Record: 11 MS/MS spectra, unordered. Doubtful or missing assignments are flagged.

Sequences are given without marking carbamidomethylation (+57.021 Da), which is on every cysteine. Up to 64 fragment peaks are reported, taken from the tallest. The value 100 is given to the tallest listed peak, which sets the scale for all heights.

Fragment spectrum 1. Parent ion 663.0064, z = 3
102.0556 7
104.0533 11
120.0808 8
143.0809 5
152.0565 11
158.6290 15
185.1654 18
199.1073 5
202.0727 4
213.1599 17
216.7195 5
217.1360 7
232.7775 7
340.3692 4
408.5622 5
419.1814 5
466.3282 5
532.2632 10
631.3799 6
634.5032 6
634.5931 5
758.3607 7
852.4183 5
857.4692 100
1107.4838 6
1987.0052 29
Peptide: LVTDEAELAGMPESALAAAK
Chance of being right: 0.60
Assignments: 102.0556 Imm-E; 104.0533 Imm-M; 143.0809 internal AA; 185.1654 a2; 213.1599 b2; 631.3799 y7; 758.3607 b7; 857.4692 y9; 1987.0052 parent

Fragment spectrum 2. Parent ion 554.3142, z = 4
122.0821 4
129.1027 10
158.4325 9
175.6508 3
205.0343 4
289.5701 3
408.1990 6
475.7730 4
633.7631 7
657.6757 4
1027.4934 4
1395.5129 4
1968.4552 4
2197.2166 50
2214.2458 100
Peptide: KVDFTEYLLMIFKLVQAR
Chance of being right: 0.60
Assignments: 2214.2458 parent

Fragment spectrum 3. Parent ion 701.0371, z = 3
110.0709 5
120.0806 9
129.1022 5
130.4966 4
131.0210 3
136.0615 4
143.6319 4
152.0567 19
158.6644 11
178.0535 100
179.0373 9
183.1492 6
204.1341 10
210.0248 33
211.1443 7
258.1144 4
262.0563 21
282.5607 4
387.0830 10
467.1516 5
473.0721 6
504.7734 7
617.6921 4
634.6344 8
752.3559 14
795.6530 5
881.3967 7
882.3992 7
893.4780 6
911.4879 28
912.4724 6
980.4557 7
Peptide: EGVQRDLLPLVEGCTVSTK
Chance of being right: 0.90
Source protein: ATP-dependent protease ATPase subunit HslU (hslU, P0A6H6)
Assignments: 129.1022 y1-H2O; 504.7734 b9++; 752.3559 y7; 881.3967 y8; 882.3992 y8 M+1; 893.4780 b8-H2O; 911.4879 b8; 980.4557 y9

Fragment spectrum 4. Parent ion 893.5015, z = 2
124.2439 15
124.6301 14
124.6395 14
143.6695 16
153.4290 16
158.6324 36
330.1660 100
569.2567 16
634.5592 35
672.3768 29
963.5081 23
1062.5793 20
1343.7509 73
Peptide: SLELPAIVGTGSVTSQVK
Chance of being right: 0.60
Assignments: 330.1660 b3; 672.3768 y14++; 963.5081 y10; 1062.5793 y11; 1343.7509 y14

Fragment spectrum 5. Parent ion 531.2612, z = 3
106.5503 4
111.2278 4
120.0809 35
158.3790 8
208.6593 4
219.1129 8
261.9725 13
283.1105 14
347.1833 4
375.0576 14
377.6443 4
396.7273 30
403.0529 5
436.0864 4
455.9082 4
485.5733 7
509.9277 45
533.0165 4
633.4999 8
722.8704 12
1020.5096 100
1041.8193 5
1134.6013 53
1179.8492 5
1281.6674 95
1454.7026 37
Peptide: M[Oxidation]YFLNDLNFSRR
Chance of being right: 0.90
Source protein: Beta-1,6-galactofuranosyltransferase WbbI (wbbI, P37749)
Assignments: 120.0809 Imm-F; 283.1105 a2; 396.7273 y6++; 509.9277 parent-CH4SO+++; 722.8704 y11++; 1134.6013 y9; 1281.6674 y10

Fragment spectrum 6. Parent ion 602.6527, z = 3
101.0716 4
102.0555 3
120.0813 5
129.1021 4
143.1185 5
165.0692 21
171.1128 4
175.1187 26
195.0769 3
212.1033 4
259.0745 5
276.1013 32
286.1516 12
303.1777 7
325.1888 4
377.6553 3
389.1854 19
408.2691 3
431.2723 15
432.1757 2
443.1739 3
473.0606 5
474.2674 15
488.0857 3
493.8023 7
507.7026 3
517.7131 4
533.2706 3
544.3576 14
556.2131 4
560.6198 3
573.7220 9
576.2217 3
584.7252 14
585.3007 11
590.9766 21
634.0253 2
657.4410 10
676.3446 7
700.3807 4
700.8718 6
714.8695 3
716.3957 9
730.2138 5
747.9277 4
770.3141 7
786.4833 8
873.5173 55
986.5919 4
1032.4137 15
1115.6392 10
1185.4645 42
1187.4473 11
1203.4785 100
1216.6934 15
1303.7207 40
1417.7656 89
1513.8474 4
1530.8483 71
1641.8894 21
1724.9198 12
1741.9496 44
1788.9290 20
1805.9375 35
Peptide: M[Oxidation]QLNSTEISELIKQR
Chance of being right: 0.99
Source protein: ATP synthase subunit alpha (atpA, P0ABB2)
Assignments: 101.0716 Imm-Q; 102.0555 Imm-E; 175.1187 y1; 212.1033 b2-CH4SO; 259.0745 b2-NH3; 276.1013 b2; 286.1516 y2-NH3; 303.1777 y2; 325.1888 b3-CH4SO; 389.1854 b3; 431.2723 y3; 432.1757 internal NSTE; 493.8023 y8++; 544.3576 y4; 657.4410 y5; 700.3807 y12-H2O++; 700.8718 y12-NH3++; 786.4833 y6; 873.5173 y7; 986.5919 y8; 1115.6392 y9; 1216.6934 y10; 1303.7207 y11; 1417.7656 y12; 1530.8483 y13; 1641.8894 y14-NH3; 1805.9375 parent

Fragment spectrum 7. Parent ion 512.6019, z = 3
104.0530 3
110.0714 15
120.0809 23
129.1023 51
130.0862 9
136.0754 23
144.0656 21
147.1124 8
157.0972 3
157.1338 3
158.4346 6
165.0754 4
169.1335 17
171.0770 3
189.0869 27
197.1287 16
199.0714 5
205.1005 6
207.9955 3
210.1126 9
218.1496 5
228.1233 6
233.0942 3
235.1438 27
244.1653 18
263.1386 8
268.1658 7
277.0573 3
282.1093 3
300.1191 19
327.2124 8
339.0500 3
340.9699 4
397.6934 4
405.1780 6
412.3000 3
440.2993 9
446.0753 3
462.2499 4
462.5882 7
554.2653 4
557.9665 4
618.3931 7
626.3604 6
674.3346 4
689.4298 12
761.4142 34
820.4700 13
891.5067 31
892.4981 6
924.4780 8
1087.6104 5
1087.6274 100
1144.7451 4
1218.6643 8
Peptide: KTQTTSQSDIDLAK
Chance of being right: 0.60
Assignments: 129.1023 y1-H2O; 130.0862 y1-NH3; 147.1124 y1; 218.1496 y2; 761.4142 y7

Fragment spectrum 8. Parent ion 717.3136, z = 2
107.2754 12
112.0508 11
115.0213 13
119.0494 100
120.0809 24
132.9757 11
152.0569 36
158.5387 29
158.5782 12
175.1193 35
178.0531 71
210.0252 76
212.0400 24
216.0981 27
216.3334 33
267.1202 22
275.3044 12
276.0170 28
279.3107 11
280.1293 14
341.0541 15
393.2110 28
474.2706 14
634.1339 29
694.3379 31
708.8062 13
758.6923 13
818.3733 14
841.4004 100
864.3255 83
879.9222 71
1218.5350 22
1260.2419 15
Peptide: TNDDFFEMMKR
Chance of being right: 0.90
Source protein: Transcription termination factor Rho (rho, P0AG32)
Assignments: 120.0809 Imm-F; 175.1193 y1; 216.0981 b2; 694.3379 y5; 708.8062 parent-NH3++; 841.4004 y6; 1218.5350 y9

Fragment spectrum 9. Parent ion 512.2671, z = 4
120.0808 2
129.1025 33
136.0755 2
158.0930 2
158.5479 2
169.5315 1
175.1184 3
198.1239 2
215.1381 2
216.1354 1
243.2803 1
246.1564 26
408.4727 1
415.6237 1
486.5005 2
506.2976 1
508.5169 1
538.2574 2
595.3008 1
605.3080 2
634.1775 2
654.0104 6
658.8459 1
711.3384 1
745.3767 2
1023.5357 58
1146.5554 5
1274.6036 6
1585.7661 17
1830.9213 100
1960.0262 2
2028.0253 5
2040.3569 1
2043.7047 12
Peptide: SKGRPVFQAVRENSEDAR
Chance of being right: 0.90
Source protein: Bifunctional protein PutA (putA, P09546)
Assignments: 120.0808 Imm-F; 158.0930 y1-NH3; 175.1184 y1; 198.1239 b2-H2O; 216.1354 b2; 246.1564 y2; 538.2574 y9++; 711.3384 y12++; 1146.5554 y10; 1274.6036 y11; 1830.9213 y16

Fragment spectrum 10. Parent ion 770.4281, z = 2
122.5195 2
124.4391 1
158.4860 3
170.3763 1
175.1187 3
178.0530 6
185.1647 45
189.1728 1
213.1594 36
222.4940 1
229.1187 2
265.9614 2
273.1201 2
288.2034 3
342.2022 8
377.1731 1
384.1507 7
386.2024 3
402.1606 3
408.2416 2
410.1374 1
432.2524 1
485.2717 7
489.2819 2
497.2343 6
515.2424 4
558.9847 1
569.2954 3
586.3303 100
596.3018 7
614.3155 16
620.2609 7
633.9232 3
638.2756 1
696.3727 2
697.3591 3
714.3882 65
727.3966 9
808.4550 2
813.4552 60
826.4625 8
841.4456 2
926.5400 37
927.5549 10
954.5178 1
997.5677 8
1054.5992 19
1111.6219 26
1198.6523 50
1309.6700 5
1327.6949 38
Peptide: RIDVLTDNLPEVR
Chance of being right: 0.55
Assignments: 175.1187 y1; 386.2024 y3-NH3; 727.3966 y6; 813.4552 b7

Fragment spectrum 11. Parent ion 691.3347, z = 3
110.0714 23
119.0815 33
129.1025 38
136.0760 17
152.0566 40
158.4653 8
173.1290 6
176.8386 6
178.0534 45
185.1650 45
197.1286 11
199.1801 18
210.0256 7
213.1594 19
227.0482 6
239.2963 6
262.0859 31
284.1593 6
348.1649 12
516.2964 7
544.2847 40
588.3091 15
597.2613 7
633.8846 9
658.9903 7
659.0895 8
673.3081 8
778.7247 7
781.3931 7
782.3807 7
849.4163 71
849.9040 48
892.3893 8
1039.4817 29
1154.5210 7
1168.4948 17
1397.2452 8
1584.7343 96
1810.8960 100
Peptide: TCILGYNNVRFDDEVTR
Chance of being right: 0.60
Assignments: 136.0760 Imm-Y; 262.0859 b2; 849.4163 y14++; 1584.7343 y13; 1810.8960 y15

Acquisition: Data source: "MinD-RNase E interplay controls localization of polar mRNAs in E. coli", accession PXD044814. organism=Escherichia coli. The study asks which proteins localize E. coli mRNAs to the cell poles. Polar transcripts tagged with MS2 binding sites, or an untagged binding-site control, were expressed in a minicell-producing strain. Proteins bound to MS2-GFP were pulled down from purified minicells with anti-GFP and identified by LC-MS/MS. The peptides come from proteins digested with trypsin. Instrument = Q Exactive Plus. Peaks come from MaxQuant's processed lists, in which most multiply charged fragments are given as 1+.